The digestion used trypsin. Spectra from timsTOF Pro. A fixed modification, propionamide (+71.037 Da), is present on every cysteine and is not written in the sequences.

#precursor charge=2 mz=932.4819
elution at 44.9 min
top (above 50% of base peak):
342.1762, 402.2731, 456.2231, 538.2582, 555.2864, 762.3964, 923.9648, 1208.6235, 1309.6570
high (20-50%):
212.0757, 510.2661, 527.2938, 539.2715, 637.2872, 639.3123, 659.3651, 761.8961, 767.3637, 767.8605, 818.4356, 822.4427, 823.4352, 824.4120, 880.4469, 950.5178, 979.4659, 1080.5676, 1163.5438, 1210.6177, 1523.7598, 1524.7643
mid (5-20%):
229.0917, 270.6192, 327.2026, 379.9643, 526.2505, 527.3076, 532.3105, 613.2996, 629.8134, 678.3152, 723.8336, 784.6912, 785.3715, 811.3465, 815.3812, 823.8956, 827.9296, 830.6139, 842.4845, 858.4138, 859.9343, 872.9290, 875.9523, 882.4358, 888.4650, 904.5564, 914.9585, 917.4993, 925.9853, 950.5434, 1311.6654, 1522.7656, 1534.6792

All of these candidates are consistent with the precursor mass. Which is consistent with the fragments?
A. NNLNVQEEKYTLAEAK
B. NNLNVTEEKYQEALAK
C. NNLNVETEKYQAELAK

Answer: B
b and y ions matched: 9 for A, 16 for B and 14 for C.

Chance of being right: 99%
Peak labels:
  229.0917 b2
  327.2026 LNV internal
  342.1762 b3
  402.2731 y4
  456.2231 b4
  527.2938 a5
  538.2582 b5-NH3
  555.2864 b5
  639.3123 b6-NH3
  659.3651 y6
  761.8961 y13^2
  767.3637 b13^2
  767.8605 b13^2 13C
  785.3715 b7
  815.3812 b14-NH3^2
  818.4356 y14^2
  822.4427 y7
  823.8956 b14^2
  923.9648 prec-NH3^2
  950.5178 y8
  1208.6235 y10
  1309.6570 y11
  1522.7656 y13
  1523.7598 y13 13C
  1524.7643 y13 13C2